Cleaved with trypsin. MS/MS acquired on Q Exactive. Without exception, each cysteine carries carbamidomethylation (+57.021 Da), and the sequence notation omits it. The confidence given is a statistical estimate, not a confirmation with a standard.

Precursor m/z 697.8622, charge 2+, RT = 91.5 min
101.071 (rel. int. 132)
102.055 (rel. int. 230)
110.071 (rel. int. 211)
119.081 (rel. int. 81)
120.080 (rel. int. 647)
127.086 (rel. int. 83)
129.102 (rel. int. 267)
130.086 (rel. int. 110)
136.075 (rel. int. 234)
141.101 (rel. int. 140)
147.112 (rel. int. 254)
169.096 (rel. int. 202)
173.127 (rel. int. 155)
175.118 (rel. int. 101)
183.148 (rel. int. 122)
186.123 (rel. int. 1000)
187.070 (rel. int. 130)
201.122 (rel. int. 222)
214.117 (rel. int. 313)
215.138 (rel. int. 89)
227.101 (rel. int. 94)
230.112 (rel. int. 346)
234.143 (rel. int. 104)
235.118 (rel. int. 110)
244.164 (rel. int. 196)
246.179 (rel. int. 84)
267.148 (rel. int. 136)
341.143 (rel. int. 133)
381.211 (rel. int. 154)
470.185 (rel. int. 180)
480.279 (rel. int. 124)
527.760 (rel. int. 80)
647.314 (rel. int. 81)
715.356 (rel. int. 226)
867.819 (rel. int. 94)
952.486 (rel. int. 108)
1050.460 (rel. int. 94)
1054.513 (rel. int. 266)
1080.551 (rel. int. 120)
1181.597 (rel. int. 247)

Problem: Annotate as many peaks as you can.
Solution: 147.112 is y1 +K, 234.143 is y2 +S, 381.211 is y3 +F, 480.279 is y4 +V, 1080.551 is y10, 1181.597 is y11 +T, 214.117 is b2 +NV, 129.102 is y1-18, 130.086 is y1-17, 186.123 is a2, 120.080 is F immonium

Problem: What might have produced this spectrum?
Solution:
1) NVTGTDVDIVFSK (confidence 99%)

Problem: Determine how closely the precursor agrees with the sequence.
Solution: theoretical_mz=697.8617; error=+0.7 ppm.

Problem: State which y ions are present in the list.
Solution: y1, y2, y3, y4, y10 and y11.

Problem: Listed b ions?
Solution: b2.